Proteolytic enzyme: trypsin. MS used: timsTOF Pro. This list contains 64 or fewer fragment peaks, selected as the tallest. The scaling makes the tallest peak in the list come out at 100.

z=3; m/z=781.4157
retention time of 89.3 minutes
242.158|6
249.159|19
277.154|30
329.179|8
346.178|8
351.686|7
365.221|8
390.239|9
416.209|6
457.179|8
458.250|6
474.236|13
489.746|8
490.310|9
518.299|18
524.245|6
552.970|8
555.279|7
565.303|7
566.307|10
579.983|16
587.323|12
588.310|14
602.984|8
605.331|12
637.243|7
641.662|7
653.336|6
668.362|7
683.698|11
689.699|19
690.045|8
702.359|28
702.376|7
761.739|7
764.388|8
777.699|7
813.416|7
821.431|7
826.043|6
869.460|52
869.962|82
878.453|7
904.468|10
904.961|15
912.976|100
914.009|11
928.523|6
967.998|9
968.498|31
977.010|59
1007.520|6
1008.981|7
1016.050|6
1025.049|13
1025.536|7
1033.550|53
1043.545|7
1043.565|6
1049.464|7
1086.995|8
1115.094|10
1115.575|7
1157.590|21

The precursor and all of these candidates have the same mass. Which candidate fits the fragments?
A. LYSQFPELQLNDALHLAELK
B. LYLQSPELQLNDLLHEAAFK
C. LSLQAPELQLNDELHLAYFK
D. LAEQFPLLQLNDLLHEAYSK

B fits best. Matched fragment ions of the b and y series: 3 for A, 18 for B, 2 for C and 1 for D.

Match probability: 99%
Peak labels:
a2: 249.16
b2: 277.15
y6^2: 351.69
y3: 365.22
b3: 390.24
b4: 518.30
y5: 565.30
b5-18: 587.32
b5-17: 588.31
b5: 605.33
y6: 702.36
b6: 702.38
b7-18: 813.42
y15^2: 869.46
y15^2 isotope: 869.96
y16-17^2: 904.47
y16^2: 912.98
y8: 928.52
y17-18^2: 968.00
y17-17^2: 968.50
y17^2: 977.01
b18-18^2: 1016.05
b18^2: 1025.05
y9-18: 1025.54
y18^2: 1033.55
y9: 1043.55
y19^2: 1115.09
y10: 1157.59